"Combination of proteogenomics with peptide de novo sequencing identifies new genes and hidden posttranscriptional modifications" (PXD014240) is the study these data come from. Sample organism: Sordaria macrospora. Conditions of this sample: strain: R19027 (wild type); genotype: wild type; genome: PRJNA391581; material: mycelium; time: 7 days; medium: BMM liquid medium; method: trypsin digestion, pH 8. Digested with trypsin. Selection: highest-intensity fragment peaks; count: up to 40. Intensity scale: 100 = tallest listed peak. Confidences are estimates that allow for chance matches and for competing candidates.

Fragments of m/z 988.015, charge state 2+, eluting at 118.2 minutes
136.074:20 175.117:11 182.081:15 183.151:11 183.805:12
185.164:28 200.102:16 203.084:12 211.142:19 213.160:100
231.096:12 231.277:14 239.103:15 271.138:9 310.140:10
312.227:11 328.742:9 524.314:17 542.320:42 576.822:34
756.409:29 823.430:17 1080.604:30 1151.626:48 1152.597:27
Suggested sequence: VIVTEVDPINALQAAMAGY
Certainty: very high
Competing matches: n/a
Modified residues: none | Formula: C88H143N21O28S | Matched intensity: 73% | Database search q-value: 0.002 | From protein: Adenosylhomocysteinase (SMACR_03032, A0A8S8ZTV9) | Species: Sordaria macrospora | Precursor neutral mass: 1974.015 Da | Specificity: one end was not made by the enzyme | Order taken from the database: V1-I2, T4-E5, V6-D7, P8-N10, L12-M16
Assigned peaks:
182.08,y1
239.10,y2
310.14,y3
213.16,b2
312.23,b3
542.32,b5
756.41,b7
1080.60,b10
1151.63,b11
524.31,b5-H2O
185.16,a2
200.10,internal QA
203.08,internal AM
231.10,internal TE
271.14,internal QAA
136.07,imm. Y